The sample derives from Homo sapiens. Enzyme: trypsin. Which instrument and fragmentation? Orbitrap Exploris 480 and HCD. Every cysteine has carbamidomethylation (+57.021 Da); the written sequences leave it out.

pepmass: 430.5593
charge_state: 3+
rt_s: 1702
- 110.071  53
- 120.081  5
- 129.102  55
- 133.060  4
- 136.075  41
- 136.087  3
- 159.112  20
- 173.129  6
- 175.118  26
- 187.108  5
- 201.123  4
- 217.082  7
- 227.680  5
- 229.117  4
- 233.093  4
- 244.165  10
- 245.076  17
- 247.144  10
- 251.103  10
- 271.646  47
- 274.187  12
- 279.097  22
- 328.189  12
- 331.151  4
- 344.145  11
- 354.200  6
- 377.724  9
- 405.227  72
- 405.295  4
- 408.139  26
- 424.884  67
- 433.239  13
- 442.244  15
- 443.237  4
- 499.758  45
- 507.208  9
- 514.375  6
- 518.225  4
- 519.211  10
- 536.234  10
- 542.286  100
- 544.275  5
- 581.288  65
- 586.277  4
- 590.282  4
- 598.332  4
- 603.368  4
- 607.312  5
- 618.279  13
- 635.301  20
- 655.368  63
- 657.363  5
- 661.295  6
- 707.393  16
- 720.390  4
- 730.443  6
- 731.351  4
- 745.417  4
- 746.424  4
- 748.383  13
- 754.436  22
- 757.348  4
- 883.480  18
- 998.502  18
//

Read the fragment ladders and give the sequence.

For precursor m/z 430.5593 and charge 3+: neutral mass 1288.656 Da.

From the C-terminus, the y series, with water plus one proton (19.018) as its origin:
y1 175.118: +156.100 = R
y2 274.187: +99.069 = V
y3 405.227: +131.040 = M
y4 542.286: +137.059 = H
y5 655.368: +113.082 = L/I
y6 754.436: +99.068 = V
y7 883.480: +129.044 = E
y8 998.502: +115.022 = D
From the last y ion up to MH+: 291.16 = a gap that fits K + Y (order open)

b ladder (N-terminus first), start = proton (1.007):
b? 536.234: +535.227 = an unassigned stretch
b? 635.301: +99.067 = V
b? 748.383: +113.082 = L/I

So far the sequence reads <291.16>DEVLHMVR, with masses in place of the unread parts. Mass does not tell L from I, so L stands for either.

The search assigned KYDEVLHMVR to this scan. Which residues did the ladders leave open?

The gap of 291.16 is KY, calculated 291.158.
Total: 1288.660 Da calculated, 1288.656 Da from the precursor.

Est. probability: 0.99
Peak identities:
175.118	y1
274.187	y2
405.227	y3
542.286	y4
271.646	y4(2+)
655.368	y5
328.189	y5(2+)
754.436	y6
377.724	y6(2+)
883.480	y7
442.244	y7(2+)
998.502	y8
499.758	y8(2+)
581.288	y9(2+)
536.234	b4
635.301	b5
748.383	b6
433.239	y7-H2O(2+)
518.225	b4-H2O
519.211	b4-NH3
618.279	b5-NH3
720.390	a6
424.884	prec-NH3(3+)
201.123	int. EV-CO
217.082	int. DE-CO
229.117	int. EV
245.076	int. DE
251.103	int. YD-CO
279.097	int. YD
344.145	int. DEV
408.139	int. YDE
507.208	int. YDEV
110.071	imm H
136.075	imm Y